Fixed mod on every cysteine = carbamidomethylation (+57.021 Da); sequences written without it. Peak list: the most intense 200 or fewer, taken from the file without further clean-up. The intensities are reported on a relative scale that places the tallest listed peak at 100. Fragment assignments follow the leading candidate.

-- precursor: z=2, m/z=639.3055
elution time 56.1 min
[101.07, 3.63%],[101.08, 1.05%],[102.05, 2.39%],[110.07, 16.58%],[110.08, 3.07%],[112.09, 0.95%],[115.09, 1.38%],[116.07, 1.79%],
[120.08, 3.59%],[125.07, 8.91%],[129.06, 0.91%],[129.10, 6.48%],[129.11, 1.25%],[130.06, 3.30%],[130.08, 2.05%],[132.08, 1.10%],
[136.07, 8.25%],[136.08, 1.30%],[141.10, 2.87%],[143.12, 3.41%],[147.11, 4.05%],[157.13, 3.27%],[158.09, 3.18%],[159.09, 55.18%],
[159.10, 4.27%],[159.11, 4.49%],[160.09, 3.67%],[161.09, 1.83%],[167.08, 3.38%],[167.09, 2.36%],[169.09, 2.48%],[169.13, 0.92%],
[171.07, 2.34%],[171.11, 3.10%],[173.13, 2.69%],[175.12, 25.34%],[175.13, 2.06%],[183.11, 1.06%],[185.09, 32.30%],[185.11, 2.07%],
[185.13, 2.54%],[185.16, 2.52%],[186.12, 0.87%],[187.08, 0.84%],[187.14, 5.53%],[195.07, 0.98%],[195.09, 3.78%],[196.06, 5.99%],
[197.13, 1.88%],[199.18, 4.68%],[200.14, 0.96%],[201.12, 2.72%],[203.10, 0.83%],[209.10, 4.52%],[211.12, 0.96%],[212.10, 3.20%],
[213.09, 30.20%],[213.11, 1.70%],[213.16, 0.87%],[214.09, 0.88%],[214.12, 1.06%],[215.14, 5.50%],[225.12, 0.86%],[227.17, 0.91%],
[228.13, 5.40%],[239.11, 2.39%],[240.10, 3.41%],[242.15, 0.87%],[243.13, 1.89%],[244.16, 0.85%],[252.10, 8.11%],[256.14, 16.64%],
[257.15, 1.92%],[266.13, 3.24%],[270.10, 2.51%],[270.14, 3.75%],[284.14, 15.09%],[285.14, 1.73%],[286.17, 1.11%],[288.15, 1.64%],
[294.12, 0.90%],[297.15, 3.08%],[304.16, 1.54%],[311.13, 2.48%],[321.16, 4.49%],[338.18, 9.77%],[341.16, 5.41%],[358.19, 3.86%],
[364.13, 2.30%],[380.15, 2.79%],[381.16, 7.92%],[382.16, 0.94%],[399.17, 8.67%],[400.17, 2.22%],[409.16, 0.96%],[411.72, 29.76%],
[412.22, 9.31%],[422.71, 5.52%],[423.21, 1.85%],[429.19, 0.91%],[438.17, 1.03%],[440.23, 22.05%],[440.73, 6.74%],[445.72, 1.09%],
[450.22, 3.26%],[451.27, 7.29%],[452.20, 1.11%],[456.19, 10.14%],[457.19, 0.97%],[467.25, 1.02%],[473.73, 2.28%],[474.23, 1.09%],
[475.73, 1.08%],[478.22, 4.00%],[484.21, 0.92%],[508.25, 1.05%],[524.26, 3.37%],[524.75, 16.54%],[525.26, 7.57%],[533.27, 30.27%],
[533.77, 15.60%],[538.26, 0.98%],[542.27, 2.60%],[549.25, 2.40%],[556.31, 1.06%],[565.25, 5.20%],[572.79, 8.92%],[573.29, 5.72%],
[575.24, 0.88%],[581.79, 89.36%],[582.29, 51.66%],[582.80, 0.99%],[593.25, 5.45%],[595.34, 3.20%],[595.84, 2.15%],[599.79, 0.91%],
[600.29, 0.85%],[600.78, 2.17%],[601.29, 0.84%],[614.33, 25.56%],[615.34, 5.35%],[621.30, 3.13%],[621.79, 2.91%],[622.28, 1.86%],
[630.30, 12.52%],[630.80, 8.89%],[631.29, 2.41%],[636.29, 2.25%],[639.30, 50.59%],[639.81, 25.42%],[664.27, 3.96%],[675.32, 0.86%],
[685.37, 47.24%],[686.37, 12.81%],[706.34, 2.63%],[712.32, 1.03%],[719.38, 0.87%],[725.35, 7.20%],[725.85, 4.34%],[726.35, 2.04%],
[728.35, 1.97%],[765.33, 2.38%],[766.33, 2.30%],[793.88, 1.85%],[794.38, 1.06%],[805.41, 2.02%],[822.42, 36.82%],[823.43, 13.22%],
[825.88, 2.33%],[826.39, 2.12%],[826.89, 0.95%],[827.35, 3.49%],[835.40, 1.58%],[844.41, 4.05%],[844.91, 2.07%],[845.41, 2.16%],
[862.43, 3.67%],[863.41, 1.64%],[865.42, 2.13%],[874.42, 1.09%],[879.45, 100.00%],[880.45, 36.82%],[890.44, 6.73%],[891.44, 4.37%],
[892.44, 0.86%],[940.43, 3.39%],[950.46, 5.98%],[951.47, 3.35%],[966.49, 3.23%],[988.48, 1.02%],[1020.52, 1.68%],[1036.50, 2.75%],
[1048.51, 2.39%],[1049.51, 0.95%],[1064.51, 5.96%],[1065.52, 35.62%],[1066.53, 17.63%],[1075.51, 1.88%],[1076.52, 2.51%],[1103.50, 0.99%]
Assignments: 175.12 y1 +R, 338.18 y2 +Y, 451.27 y3 +L, 614.33 y4 +Y, 685.37 y5 +A, 822.42 y6 +H, 411.72 y6(2+), 879.45 y7 +G, 440.23 y7(2+), 1065.52 y8 +W, 533.27 y8(2+), 581.79 y9(2+) +P, 213.09 b2 +DP, 399.17 b3 +W, 456.19 b4 +G, 593.25 b5 +H, 827.35 b7 +AY, 940.43 b8 +L, 1103.50 b9 +Y, 158.09 y1-17, 321.16 y2-17, 805.41 y6-17, 862.43 y7-17, 1048.51 y8-17, 524.75 y8-17(2+), 381.16 b3-18, 185.09 a2, 565.25 a5, 630.30 parent-18(2+), 639.30 parent(2+), 256.14 internal-PW-28, 266.13 internal-GHA, 284.14 internal-PW, 341.16 internal-PWG, 429.19 internal-GHAY, 452.20 internal-WGHA, 478.22 internal-PWGH, 712.32 internal-PWGHAY, 110.07 Imm-H, 112.09 Imm-R-17, 136.07 Imm-Y, 159.09 Imm-W, 160.09 Imm-W iso1, 257.15 internal-PW-28 iso1, 382.16 b3-18 iso1, 400.17 b3 iso1, 412.22 y6(2+) iso1, 440.73 y7(2+) iso1, 457.19 b4 iso1, 525.26 y8-17(2+) iso1, 533.77 y8(2+) iso1, 582.29 y9(2+) iso1, 582.80 y9(2+) iso2, 630.80 parent-18(2+) iso1, 639.81 parent(2+) iso1, 686.37 y5 iso1, 823.43 y6 iso1, 880.45 y7 iso1, 1049.51 y8-17 iso1, 1066.53 y8 iso1
Possible identities:
1) DPWGHAYLYR (near certain, 99%)
Chemical formula: C61H80N16O15
Mass error: -1.9 ppm
Matched intensity: 74%
Observed mass: 1276.596 Da

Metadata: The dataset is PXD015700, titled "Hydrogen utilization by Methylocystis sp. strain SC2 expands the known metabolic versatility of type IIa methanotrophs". Sample from Methylocystis hydrogenophila. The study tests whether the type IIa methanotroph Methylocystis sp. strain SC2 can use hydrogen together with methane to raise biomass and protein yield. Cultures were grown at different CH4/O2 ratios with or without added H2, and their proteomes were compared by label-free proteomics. Sample details: strain: SC2; material: cells. Proteins were cut into peptides with trypsin. Data were collected on Q Exactive.